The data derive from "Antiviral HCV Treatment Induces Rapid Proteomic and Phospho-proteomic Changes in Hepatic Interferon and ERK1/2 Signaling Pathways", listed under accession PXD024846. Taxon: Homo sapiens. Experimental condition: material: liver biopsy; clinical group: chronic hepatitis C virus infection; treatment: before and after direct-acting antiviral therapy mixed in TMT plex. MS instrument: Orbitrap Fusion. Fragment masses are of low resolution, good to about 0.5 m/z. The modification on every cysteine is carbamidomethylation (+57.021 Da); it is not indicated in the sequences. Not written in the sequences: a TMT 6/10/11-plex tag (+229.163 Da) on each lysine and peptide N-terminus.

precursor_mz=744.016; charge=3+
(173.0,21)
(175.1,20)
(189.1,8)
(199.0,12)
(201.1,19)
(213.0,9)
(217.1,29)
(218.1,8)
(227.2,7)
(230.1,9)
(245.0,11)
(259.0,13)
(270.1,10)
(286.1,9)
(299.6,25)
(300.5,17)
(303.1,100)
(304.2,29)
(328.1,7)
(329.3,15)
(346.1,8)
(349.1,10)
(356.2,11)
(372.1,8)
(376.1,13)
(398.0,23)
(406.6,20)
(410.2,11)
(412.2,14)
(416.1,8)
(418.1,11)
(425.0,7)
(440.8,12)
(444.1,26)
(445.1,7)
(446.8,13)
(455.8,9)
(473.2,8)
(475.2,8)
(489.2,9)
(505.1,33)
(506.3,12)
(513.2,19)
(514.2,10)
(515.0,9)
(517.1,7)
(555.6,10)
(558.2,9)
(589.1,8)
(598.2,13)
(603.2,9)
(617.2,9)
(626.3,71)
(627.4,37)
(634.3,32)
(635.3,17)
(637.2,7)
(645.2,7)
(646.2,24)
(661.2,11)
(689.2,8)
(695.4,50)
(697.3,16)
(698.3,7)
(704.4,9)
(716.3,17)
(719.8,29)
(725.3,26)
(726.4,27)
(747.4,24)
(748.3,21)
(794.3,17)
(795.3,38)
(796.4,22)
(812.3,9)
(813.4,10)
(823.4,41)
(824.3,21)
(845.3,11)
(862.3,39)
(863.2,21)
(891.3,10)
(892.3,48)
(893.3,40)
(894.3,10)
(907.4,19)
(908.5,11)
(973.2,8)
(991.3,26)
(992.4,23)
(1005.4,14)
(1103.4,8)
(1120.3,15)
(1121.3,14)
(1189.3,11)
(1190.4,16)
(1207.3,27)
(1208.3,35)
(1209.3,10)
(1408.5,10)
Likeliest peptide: VDS(+79.97)LVSLSEEDLESDQR, probability 99%
Chemical formula: C86[13C]4H150N22[15N]O40P | Share of listed intensity explained: 46% | Protein's organism: Homo sapiens
Ions assigned:
| m/z | ion |
|---|---|
| 175.1 | y1 |
| 303.1 | y2 |
| 416.1 | a2 |
| 418.1 | y3 |
| 444.1 | b2 |
| 445.1 | b2 13C |
| 505.1 | y4 |
| 506.3 | y4 13C |
| 513.2 | b3-H3PO4 |
| 555.6 | b8++ |
| 617.2 | y5-NH3 |
| 626.3 | b4-H3PO4 |
| 627.4 | b4-H3PO4 13C |
| 634.3 | y5 |
| 635.3 | y5 13C |
| 661.2 | y11++ |
| 695.4 | y12-H2O++ |
| 704.4 | y12++ |
| 725.3 | b5-H3PO4 |
| 747.4 | y6 |
| 812.3 | b6-H3PO4 |
| 823.4 | b5 |
| 824.3 | b5 13C |
| 845.3 | y7-NH3 or y15-H3PO4++ |
| 862.3 | y7 |
| 863.2 | y7 13C |
| 892.3 | b6-H2O |
| 991.3 | y8 |
| 1103.4 | y9-NH3 |
| 1120.3 | y9 |
| 1190.4 | y10-NH3 |
| 1207.3 | y10 |